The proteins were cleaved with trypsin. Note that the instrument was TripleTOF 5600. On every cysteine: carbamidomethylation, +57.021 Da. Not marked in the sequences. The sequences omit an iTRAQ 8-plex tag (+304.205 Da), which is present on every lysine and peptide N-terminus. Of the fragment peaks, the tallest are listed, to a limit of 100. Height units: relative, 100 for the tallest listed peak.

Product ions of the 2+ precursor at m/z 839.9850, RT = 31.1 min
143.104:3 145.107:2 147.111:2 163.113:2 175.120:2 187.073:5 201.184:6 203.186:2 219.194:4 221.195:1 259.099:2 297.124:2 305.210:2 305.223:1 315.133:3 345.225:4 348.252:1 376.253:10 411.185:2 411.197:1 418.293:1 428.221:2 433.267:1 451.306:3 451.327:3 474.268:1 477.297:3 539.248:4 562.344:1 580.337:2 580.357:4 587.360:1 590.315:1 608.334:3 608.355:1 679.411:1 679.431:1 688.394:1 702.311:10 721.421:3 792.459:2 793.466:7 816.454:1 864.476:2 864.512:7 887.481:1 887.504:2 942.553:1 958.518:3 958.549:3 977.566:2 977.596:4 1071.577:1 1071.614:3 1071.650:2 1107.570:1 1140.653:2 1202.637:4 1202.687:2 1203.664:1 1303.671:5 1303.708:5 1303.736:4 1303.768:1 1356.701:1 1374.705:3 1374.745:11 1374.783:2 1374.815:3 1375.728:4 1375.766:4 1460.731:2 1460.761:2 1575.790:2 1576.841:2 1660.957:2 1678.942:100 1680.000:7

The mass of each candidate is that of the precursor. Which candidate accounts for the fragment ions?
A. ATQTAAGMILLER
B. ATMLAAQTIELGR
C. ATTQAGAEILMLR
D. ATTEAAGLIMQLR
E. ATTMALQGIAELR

Answer B: ATMLAAQTIELGR.

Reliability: 0.99
Identified fragments:
1678.942 → precursor
376.253 → b1
1303.708 → y12
1202.637 → y11
345.225 → y3
477.297 → b2
721.421 → b4
608.334 → b3
958.518 → y9
1071.614 → y10
792.459 → b5
580.337 → a3
887.504 → y8
175.120 → y1
688.394 → y6
348.252 → a1
474.268 → y4
816.454 → y7
587.360 → y5